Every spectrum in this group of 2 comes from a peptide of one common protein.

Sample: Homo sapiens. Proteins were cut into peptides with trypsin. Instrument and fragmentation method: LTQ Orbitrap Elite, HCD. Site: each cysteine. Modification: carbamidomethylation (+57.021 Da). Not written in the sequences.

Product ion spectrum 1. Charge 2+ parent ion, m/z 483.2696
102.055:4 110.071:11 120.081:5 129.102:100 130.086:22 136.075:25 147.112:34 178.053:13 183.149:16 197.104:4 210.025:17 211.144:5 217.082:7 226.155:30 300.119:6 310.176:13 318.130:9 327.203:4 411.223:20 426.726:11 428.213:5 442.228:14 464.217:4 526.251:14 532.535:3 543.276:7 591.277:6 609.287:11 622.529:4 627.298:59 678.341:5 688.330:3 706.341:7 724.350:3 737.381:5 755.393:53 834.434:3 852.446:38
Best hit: LPKTDTYK
Confidence: almost certain
Peak annotations:
147.112 → y1
310.176 → y2
411.223 → y3
526.251 → y4
627.298 → y5
755.393 → y6
852.446 → y7
426.726 → y7^2
211.144 → b2
129.102 → y1-H2O
130.086 → y1-NH3
609.287 → y5-H2O
737.381 → y6-H2O
834.434 → y7-H2O
183.149 → a2
217.082 → internal TD
226.155 → internal PK
300.119 → internal TDT-H2O
318.130 → internal TDT
327.203 → internal PKT
442.228 → internal PKTD
543.276 → internal PKTDT
706.341 → internal PKTDTY
136.075 → imm Y

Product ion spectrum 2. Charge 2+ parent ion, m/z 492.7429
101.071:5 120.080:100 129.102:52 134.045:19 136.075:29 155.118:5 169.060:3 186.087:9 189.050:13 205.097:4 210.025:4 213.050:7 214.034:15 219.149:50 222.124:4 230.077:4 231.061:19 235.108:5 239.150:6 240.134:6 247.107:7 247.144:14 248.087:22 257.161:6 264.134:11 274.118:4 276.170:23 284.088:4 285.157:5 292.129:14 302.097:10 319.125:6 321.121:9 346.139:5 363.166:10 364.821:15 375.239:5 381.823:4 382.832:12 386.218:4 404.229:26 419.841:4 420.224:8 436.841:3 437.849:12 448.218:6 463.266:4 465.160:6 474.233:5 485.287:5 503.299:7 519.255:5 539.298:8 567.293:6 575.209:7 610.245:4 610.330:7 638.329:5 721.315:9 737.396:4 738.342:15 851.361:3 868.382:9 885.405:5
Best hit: VFKQYAND
Confidence: almost certain
Peak annotations:
134.045 → y1
248.087 → y2
319.125 → y3
610.245 → y5
738.342 → y6
885.405 → y7
247.144 → b2
375.239 → b3
503.299 → b4
737.396 → b6
230.077 → y2-H2O
231.061 → y2-NH3
302.097 → y3-NH3
465.160 → y4-NH3
721.315 → y6-NH3
868.382 → y7-NH3
485.287 → b4-H2O
219.149 → a2
186.087 → internal AN
235.108 → internal YA
257.161 → internal KQ
264.134 → internal QY-CO
276.170 → internal FK
292.129 → internal QY
363.166 → internal QYA
404.229 → internal FKQ
420.224 → internal KQY
567.293 → internal FKQY
101.071 → imm Q
120.080 → imm F
136.075 → imm Y

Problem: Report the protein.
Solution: Immunoglobulin G-binding protein G (spg, P06654, Streptococcus sp.).

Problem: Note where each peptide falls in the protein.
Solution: LPKTDTYK (223-230), VFKQYAND (255-262).

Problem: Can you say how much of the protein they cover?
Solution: 16 of 448 residues, which is 4%.